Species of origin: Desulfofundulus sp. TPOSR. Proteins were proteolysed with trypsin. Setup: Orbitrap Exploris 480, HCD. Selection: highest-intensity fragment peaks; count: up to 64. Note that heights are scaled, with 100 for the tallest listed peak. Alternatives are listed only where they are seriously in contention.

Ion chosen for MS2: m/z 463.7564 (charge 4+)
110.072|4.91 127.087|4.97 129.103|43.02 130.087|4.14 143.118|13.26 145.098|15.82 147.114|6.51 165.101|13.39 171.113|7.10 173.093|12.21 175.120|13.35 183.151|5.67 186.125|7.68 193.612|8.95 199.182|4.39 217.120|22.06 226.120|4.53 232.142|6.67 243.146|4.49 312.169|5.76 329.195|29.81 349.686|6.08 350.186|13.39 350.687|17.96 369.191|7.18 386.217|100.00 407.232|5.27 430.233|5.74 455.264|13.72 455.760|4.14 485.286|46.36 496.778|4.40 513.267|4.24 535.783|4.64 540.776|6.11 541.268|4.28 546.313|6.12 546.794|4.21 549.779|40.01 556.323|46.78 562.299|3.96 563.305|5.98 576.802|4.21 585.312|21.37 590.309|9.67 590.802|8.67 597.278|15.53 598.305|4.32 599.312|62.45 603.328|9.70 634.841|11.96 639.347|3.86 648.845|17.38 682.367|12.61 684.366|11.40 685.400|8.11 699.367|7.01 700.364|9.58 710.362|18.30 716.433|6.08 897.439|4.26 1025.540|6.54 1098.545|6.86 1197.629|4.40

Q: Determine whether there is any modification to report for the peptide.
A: The answer is no.

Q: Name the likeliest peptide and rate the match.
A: TAKEKPQEGEVVAVGPGR 99%

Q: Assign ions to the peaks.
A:
y1 175.120
y2 232.142
y3 329.195
y3++ 165.101
y4 386.217
y4++ 193.612
y5 485.286
y5++ 243.146
y6 556.323
b2 173.093
b4 430.233
b10 1098.545
b10++ 549.779
b11 1197.629
b11++ 599.312
b12++ 648.845
b13++ 684.366
y3-NH3 312.169
y4-NH3 369.191
b10-H2O++ 540.776
b10-NH3++ 541.268
b11-H2O++ 590.309
b11-NH3++ 590.802
a2 145.098
int(VA-CO) 143.118
int(VA) 171.113
int(PQ) 226.120

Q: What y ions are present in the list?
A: y1, y2, y3, y4, y5 and y6.